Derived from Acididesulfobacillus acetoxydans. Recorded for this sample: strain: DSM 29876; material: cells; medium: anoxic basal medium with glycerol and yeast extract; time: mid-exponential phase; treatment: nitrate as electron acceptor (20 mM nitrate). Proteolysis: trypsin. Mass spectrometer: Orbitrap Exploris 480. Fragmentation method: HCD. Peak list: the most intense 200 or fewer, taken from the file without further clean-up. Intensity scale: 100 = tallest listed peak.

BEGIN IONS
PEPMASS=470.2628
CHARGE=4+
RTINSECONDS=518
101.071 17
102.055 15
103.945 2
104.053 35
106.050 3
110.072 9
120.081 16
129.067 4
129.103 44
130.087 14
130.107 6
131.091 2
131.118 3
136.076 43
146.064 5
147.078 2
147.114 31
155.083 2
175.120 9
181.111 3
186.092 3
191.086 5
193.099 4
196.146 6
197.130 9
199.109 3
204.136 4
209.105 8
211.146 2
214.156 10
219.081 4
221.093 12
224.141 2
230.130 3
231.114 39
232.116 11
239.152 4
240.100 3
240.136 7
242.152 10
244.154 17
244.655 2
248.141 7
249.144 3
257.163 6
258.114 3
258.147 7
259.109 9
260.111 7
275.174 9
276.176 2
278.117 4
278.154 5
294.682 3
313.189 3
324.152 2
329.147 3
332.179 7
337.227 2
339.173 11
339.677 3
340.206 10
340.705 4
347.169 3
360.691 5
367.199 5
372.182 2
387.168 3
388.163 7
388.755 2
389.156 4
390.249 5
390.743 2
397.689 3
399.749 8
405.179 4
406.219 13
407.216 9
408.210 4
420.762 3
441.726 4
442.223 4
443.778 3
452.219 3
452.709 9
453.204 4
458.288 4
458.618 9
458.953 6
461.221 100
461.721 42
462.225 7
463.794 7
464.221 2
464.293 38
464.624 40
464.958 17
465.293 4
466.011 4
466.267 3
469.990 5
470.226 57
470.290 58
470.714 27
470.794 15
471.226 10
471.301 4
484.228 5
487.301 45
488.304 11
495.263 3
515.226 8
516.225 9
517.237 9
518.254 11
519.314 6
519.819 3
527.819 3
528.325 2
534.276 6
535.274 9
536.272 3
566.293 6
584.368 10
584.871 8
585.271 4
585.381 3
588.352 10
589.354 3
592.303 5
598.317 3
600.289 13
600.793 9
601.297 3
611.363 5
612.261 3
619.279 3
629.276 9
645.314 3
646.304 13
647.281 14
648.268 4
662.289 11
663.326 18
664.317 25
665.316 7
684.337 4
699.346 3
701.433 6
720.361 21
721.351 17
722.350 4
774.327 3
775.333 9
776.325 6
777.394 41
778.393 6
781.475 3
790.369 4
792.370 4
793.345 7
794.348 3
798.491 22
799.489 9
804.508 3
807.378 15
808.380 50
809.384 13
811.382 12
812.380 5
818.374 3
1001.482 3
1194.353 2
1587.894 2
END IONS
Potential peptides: {"EKLQALKGQPTVTHDGR": 0.90}
Calculated monoisotopic mass: 1877.0119 Da
Error: +5.4 ppm
Intensity explained: 6%
Cleavages seen: 9 of 16
Order not fixed by the main ion series: E1-K2, L3-L6, G8-Q9, P10-T11, D15-G16
What each peak is: Imm-Q at 101.071, a1 at 102.055, Imm-H at 110.072, y1 at 175.120, b2-H2O at 240.136, b2 at 258.147, y3 at 347.169, y8(2+) at 441.726, y8(2+) iso1 at 442.223, prec-NH3(4+) at 466.011, y4 at 484.228, y10(2+) at 534.276, y5 at 585.271, y11(2+) at 598.317, y6 at 684.337
Looks chimeric with: QILQKPLTPSKR/3 at m/z 470.29, with b2 at 242.152, y3 at 390.249, y4 at 487.301, y5 at 588.352, y6 at 701.433, y7 at 798.491